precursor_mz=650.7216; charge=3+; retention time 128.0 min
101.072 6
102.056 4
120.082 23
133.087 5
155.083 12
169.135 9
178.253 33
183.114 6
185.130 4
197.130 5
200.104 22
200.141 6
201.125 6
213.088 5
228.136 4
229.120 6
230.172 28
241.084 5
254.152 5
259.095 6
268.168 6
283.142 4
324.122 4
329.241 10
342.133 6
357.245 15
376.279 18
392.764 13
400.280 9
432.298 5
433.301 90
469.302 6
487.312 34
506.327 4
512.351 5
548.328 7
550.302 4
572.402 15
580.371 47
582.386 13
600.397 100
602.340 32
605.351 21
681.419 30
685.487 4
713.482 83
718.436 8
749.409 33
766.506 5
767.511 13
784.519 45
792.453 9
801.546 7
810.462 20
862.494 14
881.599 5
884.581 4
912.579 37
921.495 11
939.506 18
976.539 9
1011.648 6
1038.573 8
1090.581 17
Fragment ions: 376.28 is y1+ +K(+229.16), 433.30 is y2+ +G, 580.37 is y3+ +F, 681.42 is y4+ +T, 810.46 is y5+ +E, 939.51 is y6+ +E, 1038.57 is y7+ +V, 329.24 is b1+ +(+229.16)-V, 400.28 is b2+ +A, 487.31 is b3+ +S, 600.40 is b4+ +I, 713.48 is b5+ +I, 784.52 is b6+ +A, 912.58 is b7+ +Q, 1011.65 is b8+ +V, 792.45 is y5-H2O+, 921.50 is y6-H2O+, 469.30 is b3-H2O+, 582.39 is b4-H2O+, 766.51 is b6-H2O+, 572.40 is a4+, 685.49 is a5+, 884.58 is a7+, 183.11 is internal SI-H2O, 185.13 is internal IA, 200.10 is internal AQ, 200.14 is internal QV-CO, 201.13 is internal SI, 228.14 is internal QV, 229.12 is internal VE, 241.08 is internal EE-H2O, 259.10 is internal EE, 101.07 is immonium Q, 102.06 is immonium E, 120.08 is immonium F, 230.17 is tag ion
Suggested sequence: (+229.16)-VASIIAQVEETFGK(+229.16) 0.99
PTMs: a TMT 6/10/11-plex tag on the N-terminus and a TMT 6/10/11-plex tag on K14 | Elemental formula: C83[13C]8H150N18[15N]2O26 | Calculated mass: 1949.1239 Da | Error: +9.8 ppm | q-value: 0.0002 | From protein: Ribonucleoside-diphosphate reductase (Dhaf_0267, B8G0R6) | Organism: Desulfitobacterium hafniense | Observed mass: 1949.143 Da
Probable second peptide in the scan: (+229.16)-SLGDFLNNLPGIAGATILGDGK(+229.16) [z=4] - 548.33 is y3+, 602.34 is b4+, 605.35 is y4+, 718.44 is y5+, 749.41 is b5+, 862.49 is b6+, 976.54 is b7+, 1090.58 is b8+

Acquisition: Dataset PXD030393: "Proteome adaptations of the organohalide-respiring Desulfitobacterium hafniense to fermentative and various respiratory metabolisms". Organism(s): Desulfitobacterium hafniense DCB-2. Sample details: strain: DCB-2; material: cells; extract: OFF-Gel peptide fraction; fraction: 01. Digestion of the proteins employed trypsin. Tandem mass spectra were obtained on Orbitrap Fusion Lumos by means of HCD fragmentation.